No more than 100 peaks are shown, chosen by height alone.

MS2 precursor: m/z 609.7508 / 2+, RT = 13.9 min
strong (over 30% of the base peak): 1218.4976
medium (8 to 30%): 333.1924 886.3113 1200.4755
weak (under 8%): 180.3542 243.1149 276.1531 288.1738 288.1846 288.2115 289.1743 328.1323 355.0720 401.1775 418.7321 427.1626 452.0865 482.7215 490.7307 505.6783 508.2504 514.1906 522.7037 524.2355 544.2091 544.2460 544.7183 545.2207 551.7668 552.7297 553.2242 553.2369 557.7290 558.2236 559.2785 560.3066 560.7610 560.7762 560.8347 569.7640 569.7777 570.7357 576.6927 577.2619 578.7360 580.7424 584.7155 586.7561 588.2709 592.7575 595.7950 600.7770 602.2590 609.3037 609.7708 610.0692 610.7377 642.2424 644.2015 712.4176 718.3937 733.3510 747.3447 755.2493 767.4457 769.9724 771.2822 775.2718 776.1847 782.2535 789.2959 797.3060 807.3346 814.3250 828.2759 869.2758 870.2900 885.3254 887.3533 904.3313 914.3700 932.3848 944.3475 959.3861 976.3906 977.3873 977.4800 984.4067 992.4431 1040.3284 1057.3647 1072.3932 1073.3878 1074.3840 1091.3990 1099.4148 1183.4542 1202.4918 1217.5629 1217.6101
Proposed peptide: NQY(ph)REDWK (very likely, 90%)
Mods: phosphorylation on Y3
Molecular formula: C50H72N15O19P
Theoretical neutral mass: 1217.4867 Da
Mass error: +0.3 ppm
Bonds covered: 7 of 7
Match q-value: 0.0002
Species: Homo sapiens
Order not shown by the fragments: none
Peak identities: 333.1924 y(2), 401.1775 internal-RED, 544.2091 y(7)-NH3^2+, 552.7297 y(7)^2+, 560.7610 prec-H3PO4^2+, 577.2619 y(4), 642.2424 b(4), 733.3510 y(5), 771.2822 b(5), 869.2758 b(6)-NH3, 886.3113 b(6), 976.3906 y(6), 977.3873 y(6) isotope, 1072.3932 b(7), 1073.3878 b(7) isotope, 1074.3840 b(7) 2nd isotope, 1218.4976 prec

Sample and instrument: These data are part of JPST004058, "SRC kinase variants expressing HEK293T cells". The origin of the sample is Homo sapiens. Sample conditions: strain: HEK293T; material: cell lysate; extract: TiO2 phosphopeptide enrichment. The proteins were cleaved with trypsin.